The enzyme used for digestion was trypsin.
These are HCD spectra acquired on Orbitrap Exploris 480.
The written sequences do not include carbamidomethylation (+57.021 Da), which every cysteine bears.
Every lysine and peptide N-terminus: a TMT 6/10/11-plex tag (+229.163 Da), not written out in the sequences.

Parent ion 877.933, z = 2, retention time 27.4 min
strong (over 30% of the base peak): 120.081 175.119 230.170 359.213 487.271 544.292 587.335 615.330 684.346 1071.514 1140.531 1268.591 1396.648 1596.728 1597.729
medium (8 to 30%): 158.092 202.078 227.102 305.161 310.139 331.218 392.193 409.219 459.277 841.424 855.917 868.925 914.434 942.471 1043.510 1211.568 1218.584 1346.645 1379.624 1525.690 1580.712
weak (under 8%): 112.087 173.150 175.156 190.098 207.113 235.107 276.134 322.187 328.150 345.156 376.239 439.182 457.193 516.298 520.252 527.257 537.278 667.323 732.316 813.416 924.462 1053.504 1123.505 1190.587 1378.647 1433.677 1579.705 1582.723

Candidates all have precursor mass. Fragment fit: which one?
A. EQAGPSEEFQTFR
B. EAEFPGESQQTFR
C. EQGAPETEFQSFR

C

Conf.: confident
Marked peaks: 615.330 = b4 | 1140.531 = y9 | 359.213 = b1 | 230.170 = intact tag | 1071.514 = b8 | 544.292 = b3 | 1268.591 = y11 | 175.119 = y1 | 1396.648 = y12 | 587.335 = a4 | 684.346 = y5 | 487.271 = b2 | 120.081 = immonium F | 331.218 = a1 | 868.925 = precursor-H2O++ | 914.434 = y7 | 841.424 = b6 | 1218.584 = b9 | 1211.568 = y10 | 1379.624 = y12-NH3 | 942.471 = b7 | 459.277 = a2 | 158.092 = y1-NH3 | 1346.645 = b10 | 305.161 = y2-NH3 | 392.193 = y3-NH3 | 310.139 = internal-PET-H2O | 409.219 = y3 | 227.102 = internal-PE | 207.113 = internal-SF-CO | 322.187 = y2 | 537.278 = y4 | 276.134 = internal-FQ | 1190.587 = a9 | 924.462 = b7-H2O | 732.316 = internal-PETEFQ | 1123.505 = y9-NH3 | 1378.647 = y12-H2O | 516.298 = a3 | 328.150 = internal-PET | 520.252 = y4-NH3 | 1433.677 = b11 | 235.107 = internal-SF | 667.323 = y5-NH3 | 457.193 = internal-PETE | 1053.504 = b8-H2O | 112.087 = immonium R-NH3